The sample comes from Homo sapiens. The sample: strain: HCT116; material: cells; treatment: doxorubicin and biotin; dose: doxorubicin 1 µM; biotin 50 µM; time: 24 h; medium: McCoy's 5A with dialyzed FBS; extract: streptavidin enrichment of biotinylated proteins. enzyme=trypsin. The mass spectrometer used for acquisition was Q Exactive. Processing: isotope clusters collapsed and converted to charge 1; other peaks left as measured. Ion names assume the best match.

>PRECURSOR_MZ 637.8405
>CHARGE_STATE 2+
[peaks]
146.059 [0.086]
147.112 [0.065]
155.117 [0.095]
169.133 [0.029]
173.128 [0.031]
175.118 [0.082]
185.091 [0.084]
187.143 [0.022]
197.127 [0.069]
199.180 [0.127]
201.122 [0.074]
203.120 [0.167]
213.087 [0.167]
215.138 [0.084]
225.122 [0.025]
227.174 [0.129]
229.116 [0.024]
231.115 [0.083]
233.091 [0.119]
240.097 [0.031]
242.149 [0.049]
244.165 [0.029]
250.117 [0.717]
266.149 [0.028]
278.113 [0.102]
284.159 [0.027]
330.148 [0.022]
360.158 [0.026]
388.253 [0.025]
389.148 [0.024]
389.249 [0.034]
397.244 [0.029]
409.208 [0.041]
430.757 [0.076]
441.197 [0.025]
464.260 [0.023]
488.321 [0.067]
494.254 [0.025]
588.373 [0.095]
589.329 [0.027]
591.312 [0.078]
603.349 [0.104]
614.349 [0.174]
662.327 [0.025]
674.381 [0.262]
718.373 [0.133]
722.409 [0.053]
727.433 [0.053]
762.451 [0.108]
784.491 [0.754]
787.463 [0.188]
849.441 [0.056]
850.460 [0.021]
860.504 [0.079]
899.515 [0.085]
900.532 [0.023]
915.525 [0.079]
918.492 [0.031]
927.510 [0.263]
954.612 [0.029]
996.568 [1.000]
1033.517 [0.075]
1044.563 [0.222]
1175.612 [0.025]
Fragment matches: y1 +R 175.118; y3 +TL 389.249; y4 +V 488.321; y5 +D 603.349; y6 +A 674.381; y7 +L 787.463; y8 +Q 915.525; y9 +E 1044.563; y10 +M 1175.612; b2 +VM 231.115; b3 +E 360.158; a2 203.120
Best candidate: VMEQLADVTLR 99%
Modifications: none | Molecular formula: C54H95N15O18S | Mass error: -2.8 ppm | Intensity explained: 19% | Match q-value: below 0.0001 | Protein: TBC1 domain family member 8 (TBC1D8, O95759) | Protein positions: 243-253 | Observed mass: 1273.666 Da | Stretches of unproven order: T9-L10